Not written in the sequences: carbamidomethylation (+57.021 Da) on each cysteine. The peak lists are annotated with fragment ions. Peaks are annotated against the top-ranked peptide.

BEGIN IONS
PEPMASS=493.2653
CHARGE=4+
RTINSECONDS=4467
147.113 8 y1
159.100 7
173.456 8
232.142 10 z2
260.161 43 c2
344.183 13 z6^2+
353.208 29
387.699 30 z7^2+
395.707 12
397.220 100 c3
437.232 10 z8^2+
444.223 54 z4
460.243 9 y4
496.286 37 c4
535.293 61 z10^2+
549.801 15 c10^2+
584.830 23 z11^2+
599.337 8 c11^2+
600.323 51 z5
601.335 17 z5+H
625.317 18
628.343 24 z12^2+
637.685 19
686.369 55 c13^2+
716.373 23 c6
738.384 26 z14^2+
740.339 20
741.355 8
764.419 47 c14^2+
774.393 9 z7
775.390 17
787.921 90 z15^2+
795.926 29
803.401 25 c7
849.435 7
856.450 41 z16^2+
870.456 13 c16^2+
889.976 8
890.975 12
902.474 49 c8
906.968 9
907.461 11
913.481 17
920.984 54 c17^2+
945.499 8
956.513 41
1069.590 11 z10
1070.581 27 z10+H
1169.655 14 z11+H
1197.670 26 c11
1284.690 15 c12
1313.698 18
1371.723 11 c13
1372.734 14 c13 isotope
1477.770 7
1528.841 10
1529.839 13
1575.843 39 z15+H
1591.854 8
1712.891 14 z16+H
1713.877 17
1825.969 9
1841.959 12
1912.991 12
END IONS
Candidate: ELHVYGSVVPVSSRDPTK (confidence 99%)
Mods: none
Theoretical neutral mass: 1969.0269 Da
Precursor mass error: +2.6 ppm
Bond coverage: 13 of 17
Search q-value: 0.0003
Measured neutral mass: 1969.032 Da

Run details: The biological material was derived from Mus musculus. The sample: run type: fraction series; strain: C57BL/6; material: cerebellum; extract: synaptosome fraction; treatment: DSSO cross-linking; fraction: SCX fraction 18. Proteins were digested with trypsin. Peptides were fragmented with ETD and the spectra were recorded on LTQ Orbitrap Elite.